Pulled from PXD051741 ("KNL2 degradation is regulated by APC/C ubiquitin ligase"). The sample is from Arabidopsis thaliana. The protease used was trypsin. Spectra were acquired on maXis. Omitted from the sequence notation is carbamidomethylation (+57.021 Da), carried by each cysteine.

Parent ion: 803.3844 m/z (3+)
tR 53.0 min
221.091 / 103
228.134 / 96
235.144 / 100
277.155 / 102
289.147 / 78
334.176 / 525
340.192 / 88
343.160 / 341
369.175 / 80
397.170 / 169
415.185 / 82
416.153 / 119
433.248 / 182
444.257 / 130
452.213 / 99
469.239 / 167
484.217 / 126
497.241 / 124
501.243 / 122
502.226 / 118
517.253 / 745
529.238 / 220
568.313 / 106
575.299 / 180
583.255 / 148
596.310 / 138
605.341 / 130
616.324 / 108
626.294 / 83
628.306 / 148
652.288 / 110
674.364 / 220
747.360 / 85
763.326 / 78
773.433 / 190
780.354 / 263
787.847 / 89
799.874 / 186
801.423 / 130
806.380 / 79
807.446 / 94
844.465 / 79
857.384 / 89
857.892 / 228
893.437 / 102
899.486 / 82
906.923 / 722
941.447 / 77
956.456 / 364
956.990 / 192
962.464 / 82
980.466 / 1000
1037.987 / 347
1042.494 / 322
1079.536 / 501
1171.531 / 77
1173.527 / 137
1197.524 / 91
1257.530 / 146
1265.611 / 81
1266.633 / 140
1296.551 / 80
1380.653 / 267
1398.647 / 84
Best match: YGLYVVDEANIETHGMVPMNR
ID confidence: 99%
Calculated mass: 2407.1301 Da; Precursor error: +0.5 ppm; Bonds covered: 13 of 20; Protein match: Beta-galactosidase (lacZ, P00722); Residues: 406-426; Neutral mass: 2407.131 Da; Residues the ladder does not order: Y1-G2, E8-A9, N10-I11, H14-G15, P18-R21
Identified fragments: y4 517.253, y5 616.324, y6 747.360, y8 941.447, y9 1042.494, y10 1171.531, y12 1398.647, y14 2+ 799.874, y15 2+ 857.384, y16 2+ 906.923, y17 2+ 956.456, y18 2+ 1037.987, b2 221.091, b3 334.176, b4 497.241, b5 596.310, y12-H2O 1380.653, a5 568.313, VDEA internal 415.185, GLYV internal 433.248